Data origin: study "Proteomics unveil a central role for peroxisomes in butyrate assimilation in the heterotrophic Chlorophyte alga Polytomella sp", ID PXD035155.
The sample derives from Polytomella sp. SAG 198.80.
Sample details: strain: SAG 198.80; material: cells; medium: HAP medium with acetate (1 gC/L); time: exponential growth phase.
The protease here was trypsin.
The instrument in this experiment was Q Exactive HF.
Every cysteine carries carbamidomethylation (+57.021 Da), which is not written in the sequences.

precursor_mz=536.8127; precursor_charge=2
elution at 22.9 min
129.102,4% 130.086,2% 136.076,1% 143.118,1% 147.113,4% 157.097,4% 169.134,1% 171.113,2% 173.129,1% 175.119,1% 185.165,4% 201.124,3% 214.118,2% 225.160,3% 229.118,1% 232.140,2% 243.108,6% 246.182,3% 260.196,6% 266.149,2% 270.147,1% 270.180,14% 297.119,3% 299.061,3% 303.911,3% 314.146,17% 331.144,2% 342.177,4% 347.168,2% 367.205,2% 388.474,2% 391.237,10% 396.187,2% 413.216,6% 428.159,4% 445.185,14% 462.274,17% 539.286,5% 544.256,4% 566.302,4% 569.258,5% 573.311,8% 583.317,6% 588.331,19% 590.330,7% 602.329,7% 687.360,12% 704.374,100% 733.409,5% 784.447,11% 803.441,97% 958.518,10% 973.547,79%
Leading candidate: VGLVNQAMIK
Conf.: 0.99
Other candidates: none
Modified residues: none; Calculated monoisotopic mass: 1071.6111 Da; Error: -0.2 ppm; Intensity explained: 75%
Peak identities:
mz,ion
129.102,a2
130.086,y1-NH3
143.118,int(GL-CO)
147.113,y1
157.097,b2
171.113,int(GL)
214.118,int(VN)
243.108,int(NQ)
260.196,y2
270.180,b3
314.146,int(NQA)
331.144,int(QAM)
342.177,int(VNQ)
391.237,y3
413.216,int(VNQA)
445.185,int(NQAM)
462.274,y4
573.311,y5-NH3
590.330,y5
704.374,y6
803.441,y7
973.547,y9